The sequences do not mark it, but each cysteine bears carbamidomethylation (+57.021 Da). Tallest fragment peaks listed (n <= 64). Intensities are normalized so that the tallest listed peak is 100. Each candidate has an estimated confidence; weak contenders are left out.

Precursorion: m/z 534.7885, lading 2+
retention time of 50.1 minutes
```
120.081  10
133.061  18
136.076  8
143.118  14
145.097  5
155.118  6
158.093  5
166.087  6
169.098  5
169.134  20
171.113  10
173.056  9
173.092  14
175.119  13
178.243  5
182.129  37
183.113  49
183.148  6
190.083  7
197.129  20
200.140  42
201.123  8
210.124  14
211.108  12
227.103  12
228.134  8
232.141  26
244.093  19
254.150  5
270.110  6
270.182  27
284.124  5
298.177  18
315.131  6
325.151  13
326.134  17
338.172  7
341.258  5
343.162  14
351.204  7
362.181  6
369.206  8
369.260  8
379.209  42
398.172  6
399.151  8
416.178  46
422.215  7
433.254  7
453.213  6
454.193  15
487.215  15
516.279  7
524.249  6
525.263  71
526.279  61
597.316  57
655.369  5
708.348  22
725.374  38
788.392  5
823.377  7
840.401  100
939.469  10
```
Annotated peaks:
m/z 133.061: y1
m/z 143.118: a2
m/z 171.113: b2
m/z 173.056: y2-NH3
m/z 190.083: y2
m/z 270.182: b3
m/z 284.124: PEG internal
m/z 398.172: y4-H2O
m/z 399.151: y4-NH3
m/z 416.178: y4
m/z 487.215: y5
m/z 526.279: p-NH3^2+
Call: GIVVVNAPEGN
Match probability: 99%
Other contenders: none found
Mods: none | Calculated mass: 1067.5611 Da | Precursor error: +1.2 ppm | Matched intensity: 21% | Backbone bonds with an ion: 6 of 10 | Order not fixed by the main ion series: G1-I2, V4-N6, P8-E9

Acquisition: The sample derives from Moorella thermoacetica ATCC 39073. The sample: strain: ATCC 39073. Proteolysis was carried out with trypsin. Spectra were acquired by HCD fragmentation; the instrument was Orbitrap Fusion Lumos.